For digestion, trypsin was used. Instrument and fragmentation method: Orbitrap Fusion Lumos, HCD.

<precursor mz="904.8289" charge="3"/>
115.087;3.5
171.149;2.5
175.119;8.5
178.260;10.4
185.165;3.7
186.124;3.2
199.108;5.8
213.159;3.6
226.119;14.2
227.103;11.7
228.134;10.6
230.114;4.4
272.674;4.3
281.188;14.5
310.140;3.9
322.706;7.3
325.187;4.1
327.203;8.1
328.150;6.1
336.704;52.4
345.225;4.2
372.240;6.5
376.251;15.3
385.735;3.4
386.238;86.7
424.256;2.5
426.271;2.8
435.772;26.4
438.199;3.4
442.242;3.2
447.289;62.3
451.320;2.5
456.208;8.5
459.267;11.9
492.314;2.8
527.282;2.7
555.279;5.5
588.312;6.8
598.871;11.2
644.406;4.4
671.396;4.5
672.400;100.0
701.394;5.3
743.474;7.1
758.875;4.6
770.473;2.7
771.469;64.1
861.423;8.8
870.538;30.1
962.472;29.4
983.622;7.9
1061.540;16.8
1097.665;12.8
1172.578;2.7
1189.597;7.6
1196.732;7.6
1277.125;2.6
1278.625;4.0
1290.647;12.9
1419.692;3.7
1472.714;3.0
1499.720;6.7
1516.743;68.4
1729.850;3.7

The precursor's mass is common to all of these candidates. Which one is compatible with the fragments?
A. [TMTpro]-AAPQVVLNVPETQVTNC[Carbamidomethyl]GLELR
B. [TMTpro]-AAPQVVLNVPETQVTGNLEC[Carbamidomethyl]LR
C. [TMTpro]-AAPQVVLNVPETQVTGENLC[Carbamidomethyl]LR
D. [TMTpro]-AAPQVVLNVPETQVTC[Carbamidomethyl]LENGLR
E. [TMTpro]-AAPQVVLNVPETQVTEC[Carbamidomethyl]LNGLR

Option D. b and y ions that find a matching peak: 18 for A, 18 for B, 18 for C, 22 for D and 20 for E.

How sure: very strong
Interpreted peaks: 175.119 (y(1) +R) | 345.225 (y(3) +GL) | 459.267 (y(4) +N) | 588.312 (y(5) +E) | 701.394 (y(6) +L) | 861.423 (y(7) +C[Carbamidomethyl]) | 962.472 (y(8) +T) | 1061.540 (y(9) +V) | 1189.597 (y(10) +Q) | 1290.647 (y(11) +T) | 1419.692 (y(12) +E) | 1516.743 (y(13) +P) | 758.875 (y(13)^2+) | 1729.850 (y(15) +NV) | 376.251 (b(1) +[TMTpro]-A) | 447.289 (b(2) +A) | 672.400 (b(4) +PQ) | 771.469 (b(5) +V) | 870.538 (b(6) +V) | 983.622 (b(7) +L) | 1097.665 (b(8) +N) | 1196.732 (b(9) +V) | 442.242 (y(4)-17) | 1172.578 (y(10)-17) | 1499.720 (y(13)-17) | 644.406 (a(4)) | 743.474 (a(5)) | 185.165 (int VL-28) | 199.108 (int PE-28) | 213.159 (int VL) | 226.119 (int PQ) | 227.103 (int PE) | 228.134 (int QV) | 230.114 (int TQ) | 310.140 (int PET-18) | 325.187 (int PQV) | 327.203 (int QVV) | 328.150 (int PET) | 424.256 (int PQVV) | 426.271 (int VVLN) | 456.208 (int PETQ) | 555.279 (int PETQV)